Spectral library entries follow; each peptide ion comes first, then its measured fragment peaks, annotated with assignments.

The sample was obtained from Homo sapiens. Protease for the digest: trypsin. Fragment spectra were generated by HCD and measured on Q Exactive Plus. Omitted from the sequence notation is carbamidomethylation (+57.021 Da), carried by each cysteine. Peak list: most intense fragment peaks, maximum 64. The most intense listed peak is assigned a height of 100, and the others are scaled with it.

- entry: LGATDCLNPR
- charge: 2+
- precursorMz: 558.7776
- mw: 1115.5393
84.045/8
84.081/10
86.061/9
86.097/100 <immonium L/I>
101.071/7 <internal GA-CO>
102.055/6
110.072/7
119.082/6
120.081/16
129.066/4 <internal GA>
129.102/20
133.043/4 <immonium C(cam)>
136.076/18
143.081/4
143.118/8 <a2>
145.097/6 <internal AT-CO>
147.113/5
155.081/4 <internal AT-H2O>
157.133/20
171.076/5
171.113/42 <b2>
173.092/7 <internal AT>
175.119/15 <y1>
177.102/13
185.128/19
187.144/27
197.128/7
201.123/5
215.139/11
217.082/4 <internal TD>
221.092/4
230.113/10 <internal GAT>
242.150/14 <b3>
255.145/4 <y2-NH3>
268.165/7
272.171/21 <y2>
286.176/7
386.214/11 <y3>
457.737/5
464.719/4 <y8-H2O++>
468.722/4
489.910/6
490.245/5
493.227/4 <y9-H2O++>
499.298/10 <y4>
516.288/6
523.262/9
586.294/5
623.278/6
631.316/5
636.346/6
659.329/21 <y5>
694.314/4
718.347/28
756.432/4
774.355/23 <y6>
796.374/5
831.432/8
875.403/20 <y7>
903.440/5
932.478/12
946.439/9 <y8>
954.444/4
1003.455/24 <y9>
Confidence in the match: 99%